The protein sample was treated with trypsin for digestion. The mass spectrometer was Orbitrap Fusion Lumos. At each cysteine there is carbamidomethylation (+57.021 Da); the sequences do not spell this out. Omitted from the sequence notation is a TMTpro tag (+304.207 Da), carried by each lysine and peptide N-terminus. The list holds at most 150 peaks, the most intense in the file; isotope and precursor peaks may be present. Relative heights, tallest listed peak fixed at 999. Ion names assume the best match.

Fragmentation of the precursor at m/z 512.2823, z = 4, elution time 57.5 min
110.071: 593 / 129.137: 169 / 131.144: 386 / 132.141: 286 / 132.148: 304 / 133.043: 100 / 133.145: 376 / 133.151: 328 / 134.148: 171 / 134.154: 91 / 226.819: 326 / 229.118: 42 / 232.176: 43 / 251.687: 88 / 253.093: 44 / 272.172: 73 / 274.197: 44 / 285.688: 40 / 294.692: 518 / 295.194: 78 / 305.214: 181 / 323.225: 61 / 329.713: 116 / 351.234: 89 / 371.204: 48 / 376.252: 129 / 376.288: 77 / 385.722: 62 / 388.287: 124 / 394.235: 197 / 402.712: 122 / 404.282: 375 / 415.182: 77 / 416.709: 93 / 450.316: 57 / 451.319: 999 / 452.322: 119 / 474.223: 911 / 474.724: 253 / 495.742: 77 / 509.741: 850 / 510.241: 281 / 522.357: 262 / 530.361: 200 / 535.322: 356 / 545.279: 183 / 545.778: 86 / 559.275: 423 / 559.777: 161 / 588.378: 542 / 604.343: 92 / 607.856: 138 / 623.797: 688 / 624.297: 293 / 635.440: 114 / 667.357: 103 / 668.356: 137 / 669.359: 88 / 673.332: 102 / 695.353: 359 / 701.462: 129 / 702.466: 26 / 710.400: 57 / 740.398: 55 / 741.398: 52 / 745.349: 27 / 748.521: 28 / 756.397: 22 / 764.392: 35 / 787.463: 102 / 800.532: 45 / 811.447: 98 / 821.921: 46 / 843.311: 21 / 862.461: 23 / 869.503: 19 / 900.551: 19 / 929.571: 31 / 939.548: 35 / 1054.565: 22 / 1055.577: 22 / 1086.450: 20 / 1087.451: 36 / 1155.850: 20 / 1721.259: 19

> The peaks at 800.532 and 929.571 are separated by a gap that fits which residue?
The gap is 129.039, which matches glutamate (E), residue mass 129.043.

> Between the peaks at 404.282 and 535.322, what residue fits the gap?
The gap is 131.040, which matches methionine (M), residue mass 131.040.

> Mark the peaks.
mz,ion
451.319,y1 +K
588.378,y2 +H
294.692,y2++
701.462,y3 +L
351.234,y3++
800.532,y4 +V
929.571,y5 +E
607.856,y8++ +DAV
756.397,y10++ +CH
821.921,y11++ +M
404.282,b1 +V
535.322,b2 +M
695.353,b3 +C
416.709,b4++ +H
474.223,b5++ +D
509.741,b6++ +A
559.275,b7++ +V
623.797,b8++ +E
673.332,b9++ +V
376.288,a1
667.357,a3
229.118,int VE
253.093,int HD
415.182,int DAVE
110.071,immonium H
133.043,immonium C(cam)
305.214,intact tag
129.137,tag reporter
131.144,tag reporter
132.141,tag reporter
132.148,tag reporter
133.145,tag reporter
133.151,tag reporter
134.148,tag reporter
134.154,tag reporter
295.194,y2++ isotope
452.322,y1 isotope
474.724,b5++ isotope
510.241,b6++ isotope
559.777,b7++ isotope
624.297,b8++ isotope
702.466,y3 isotope

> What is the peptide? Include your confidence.
VMCHDAVEVLHK - 99%

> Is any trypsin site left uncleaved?
It has none.

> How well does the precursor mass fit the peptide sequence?
The computed m/z is 512.2835; the error is therefore -2.3 ppm.

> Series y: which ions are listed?
y1, y2, y3, y4, y5, y8, y10 and y11.

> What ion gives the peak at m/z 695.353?
The annotation at m/z 695.353 is b3, which stands for the first 3 residues (VMC), charge 1+.